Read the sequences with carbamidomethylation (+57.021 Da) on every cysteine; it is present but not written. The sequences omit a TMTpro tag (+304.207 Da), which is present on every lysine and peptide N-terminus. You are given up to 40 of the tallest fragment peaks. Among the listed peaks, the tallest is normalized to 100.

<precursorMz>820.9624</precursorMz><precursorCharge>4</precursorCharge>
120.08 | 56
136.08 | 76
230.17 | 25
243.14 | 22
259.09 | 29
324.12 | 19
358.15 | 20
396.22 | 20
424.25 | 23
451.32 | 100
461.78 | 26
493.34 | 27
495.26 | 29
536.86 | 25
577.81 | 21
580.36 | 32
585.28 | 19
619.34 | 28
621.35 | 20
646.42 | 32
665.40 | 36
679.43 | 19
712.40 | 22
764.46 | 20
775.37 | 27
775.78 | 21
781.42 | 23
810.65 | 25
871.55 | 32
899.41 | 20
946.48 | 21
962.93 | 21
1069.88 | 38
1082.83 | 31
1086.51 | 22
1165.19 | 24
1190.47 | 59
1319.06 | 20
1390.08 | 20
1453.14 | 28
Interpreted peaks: {"y1+": 451.32, "b3+": 621.35, "imm(F)": 120.08}
Possible identities:
1. TSQIGESFEEILEETVISTKK - 0.60
Measured neutral mass: 3279.820 Da

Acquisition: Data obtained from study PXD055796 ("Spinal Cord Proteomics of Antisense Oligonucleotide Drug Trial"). Biological source: Homo sapiens. The sample: run type: fraction series; material: spinal cord tissue; extract: high-pH reversed-phase peptide fraction; fraction: 86. Protease: trypsin. Fragment spectra were generated by HCD and measured on Orbitrap Astral.